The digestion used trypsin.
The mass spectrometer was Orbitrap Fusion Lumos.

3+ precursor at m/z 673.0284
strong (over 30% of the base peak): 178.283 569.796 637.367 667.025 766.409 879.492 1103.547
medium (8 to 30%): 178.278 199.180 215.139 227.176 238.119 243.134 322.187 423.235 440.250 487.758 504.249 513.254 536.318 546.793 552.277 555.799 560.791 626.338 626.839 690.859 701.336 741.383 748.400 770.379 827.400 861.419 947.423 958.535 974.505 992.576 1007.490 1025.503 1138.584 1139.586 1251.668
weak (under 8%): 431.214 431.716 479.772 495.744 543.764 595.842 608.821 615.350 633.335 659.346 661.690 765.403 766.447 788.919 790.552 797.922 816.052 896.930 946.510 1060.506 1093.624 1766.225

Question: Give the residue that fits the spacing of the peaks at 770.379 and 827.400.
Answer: They sit 57.021 apart, and that matches glycine (G) (residue mass 57.021).

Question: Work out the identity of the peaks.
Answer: 322.187 (y2+); 423.235 (y3+); 536.318 (y4+); 637.367 (y5+); 766.409 (y6+); 879.492 (y7+); 440.250 (y7++); 992.576 (y8+); 1093.624 (y9+); 595.842 (y10++); 770.379 (b7+); 827.400 (b8+); 1025.503 (b10+); 513.254 (b10++); 1138.584 (b11+); 569.796 (b11++); 1251.668 (b12+); 626.338 (b12++); 690.859 (b13++); 741.383 (b14++); 797.922 (b15++); 748.400 (y6-H2O+); 615.350 (y11-H2O++); 765.403 (y14-H2O++); 1007.490 (b10-H2O+); 504.249 (b10-H2O++); 560.791 (b11-H2O++); 788.919 (b15-H2O++); 667.025 (precursor-H2O+++); 199.180 (int LI-CO); 215.139 (int TL); 227.176 (int LI); 243.134 (int IE); 626.839 (b12++ M+1); 1139.586 (b11+ M+1)

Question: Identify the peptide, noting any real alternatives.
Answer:
  ERAINGEGPTLIETLTFR [99%]

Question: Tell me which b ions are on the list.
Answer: b7, b8, b10, b11, b12, b13, b14 and b15.

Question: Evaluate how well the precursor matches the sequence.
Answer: The theoretical value, m/z 673.0286, yields a relative error of -0.3 ppm.

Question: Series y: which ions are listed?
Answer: y2, y3, y4, y5, y6, y7, y8, y9 and y10.